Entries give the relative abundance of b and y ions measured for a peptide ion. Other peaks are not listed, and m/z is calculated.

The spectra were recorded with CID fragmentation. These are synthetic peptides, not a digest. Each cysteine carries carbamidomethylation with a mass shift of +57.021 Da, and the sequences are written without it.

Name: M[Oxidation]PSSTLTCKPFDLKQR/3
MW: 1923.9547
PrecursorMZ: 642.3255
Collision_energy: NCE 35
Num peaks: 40
216.140 1 y3++
245.095 13 b2
272.682 11 y4++
303.178 4 y2
330.195 2 y5++
332.127 3 b3
403.730 3 y6++
419.159 3 b4
431.272 6 y3
452.256 17 y7++
516.303 8 y8++
520.207 6 b5
544.357 25 y4
560.262 5 b10++
596.319 19 y9++
633.291 100 b6
633.797 38 b11++
646.843 13 y10++
659.383 13 y5
691.310 12 b12++
734.339 6 b7
747.852 7 b13++
753.909 33 y12++
797.424 48 y13++
806.452 10 y6
811.899 6 b14++
840.941 55 y14++
875.929 6 b15++
889.467 53 y15++
894.370 8 b8
903.505 56 y7
1022.465 4 b9
1031.600 3 y8
1119.517 1 b10
1191.630 1 y9
1292.678 1 y10
1381.613 1 b12
1494.697 1 b13
1506.810 1 y12
1622.792 1 b14

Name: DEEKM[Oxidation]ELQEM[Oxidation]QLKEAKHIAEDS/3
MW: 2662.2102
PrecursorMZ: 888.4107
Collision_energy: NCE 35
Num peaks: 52
325.129 1 b5++
336.153 1 y6++
350.119 1 y3
374.119 7 b3
389.650 2 b6++
400.201 1 y7++
421.157 6 y4
446.192 2 b7++
500.241 5 y9++
502.214 4 b4
510.221 1 b8++
534.241 8 y5
564.288 3 y10++
574.742 1 b9++
620.830 4 y11++
648.260 7 b10++
649.250 6 b5
671.299 29 y6
684.859 9 y12++
712.289 12 b11++
758.377 21 y13++
768.831 5 b12++
778.292 23 b6
799.394 20 y7
822.898 33 y14++
870.432 100 y8
891.376 7 b7
897.400 4 b14++
932.919 10 b15++
996.966 18 b16++
999.474 20 y9
1007.991 12 y17++
1019.435 8 b8
1065.496 8 b17++
1081.509 36 y18++
1122.038 32 b18++
1127.569 11 y10
1145.556 12 y19++
1148.478 10 b9
1157.556 15 b19++
1210.078 4 y20++
1240.653 3 y11
1274.599 2 y21++
1279.591 2 b21++
1295.513 3 b10
1368.712 2 y12
1423.572 1 b11
1515.747 1 y13
1536.656 3 b12
1664.751 1 b13
1772.848 1 y15
1793.793 1 b14

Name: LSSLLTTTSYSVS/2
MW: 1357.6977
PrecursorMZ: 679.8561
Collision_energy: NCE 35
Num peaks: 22
201.123 1 b2
205.118 1 y2
288.155 1 b3
292.150 6 y3
401.239 7 b4
455.214 8 y4
514.324 47 b5
542.246 25 y5
615.371 80 b6
643.293 34 y6
716.419 16 b7
744.341 100 y7
817.467 20 b8
845.389 67 y8
904.499 9 b9
958.473 10 y9
1067.562 20 b10
1071.557 2 y10
1154.594 18 b11
1158.589 1 y11
1245.621 1 y12
1253.662 5 b12

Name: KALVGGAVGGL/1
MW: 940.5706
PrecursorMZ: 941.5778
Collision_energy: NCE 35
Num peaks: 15
313.223 2 b3
345.213 1 y4
412.292 12 b4
416.250 1 y5
469.313 16 b5
473.272 1 y6
526.335 9 b6
530.293 6 y7
597.372 34 b7
629.362 10 y8
696.440 100 b8
742.446 8 y9
753.462 32 b9
810.483 25 b10
813.483 7 y10

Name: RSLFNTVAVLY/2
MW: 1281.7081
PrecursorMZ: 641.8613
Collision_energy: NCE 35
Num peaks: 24
182.081 1 y1
244.140 1 b2
295.165 27 y2
357.224 1 b3
360.195 1 b6++
394.234 2 y3
409.730 1 b7++
445.248 11 b8++
465.271 5 y4
494.782 73 b9++
504.293 1 b4
551.324 100 b10++
564.339 1 y5
618.336 2 b5
665.387 1 y6
719.383 2 b6
779.430 1 y7
818.452 12 b7
889.489 17 b8
926.498 1 y8
988.557 66 b9
1039.582 1 y9
1101.641 5 b10
1126.614 1 y10

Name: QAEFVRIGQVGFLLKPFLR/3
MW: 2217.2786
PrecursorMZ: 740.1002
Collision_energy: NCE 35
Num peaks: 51
218.139 1 y3++
266.666 1 y4++
288.203 2 y2
329.146 3 b3
330.713 6 y5++
366.195 1 b6++
387.255 3 y6++
435.271 2 y3
443.797 11 y7++
476.214 4 b4
515.277 7 b9++
517.331 8 y8++
532.324 100 y4
545.842 21 y9++
564.812 4 b10++
575.282 8 b5
593.322 16 b11++
595.376 16 y10++
659.406 8 y11++
660.419 65 y5
666.857 23 b12++
687.916 21 y12++
723.399 36 b13++
731.383 41 b6
744.458 2 y13++
773.503 65 y6
779.941 8 b14++
822.509 19 y14++
843.988 17 b15++
844.468 17 b7
872.043 25 y15++
886.587 36 y7
892.515 8 b16++
901.489 6 b8
945.577 28 y16++
966.049 7 b17++
1010.099 77 y17++
1022.591 16 b18++
1029.548 6 b9
1033.656 14 y8
1045.617 15 y18++
1090.677 26 y9
1128.616 7 b10
1185.637 5 b11
1189.746 4 y10
1317.804 1 y11
1332.706 6 b12
1374.826 1 y12
1445.790 4 b13
1558.874 3 b14
1644.011 1 y14

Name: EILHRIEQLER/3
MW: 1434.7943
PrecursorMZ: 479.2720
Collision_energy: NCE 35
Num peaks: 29
175.119 18 y1
209.126 1 y3++
243.134 7 b2
247.142 1 b4++
273.156 1 y4++
304.162 2 y2
325.193 1 b5++
337.677 1 y5++
356.218 1 b3
381.735 2 b6++
394.219 1 y6++
417.246 6 y3
446.256 5 b7++
472.270 42 y7++
493.277 2 b4
510.285 3 b8++
540.799 52 y8++
545.304 12 y4
566.827 2 b9++
597.341 100 y9++
631.349 21 b10++
649.378 1 b5
653.883 2 y10++
674.347 9 y5
762.462 1 b6
787.431 4 y6
891.505 1 b7
943.532 1 y7
1019.563 1 b8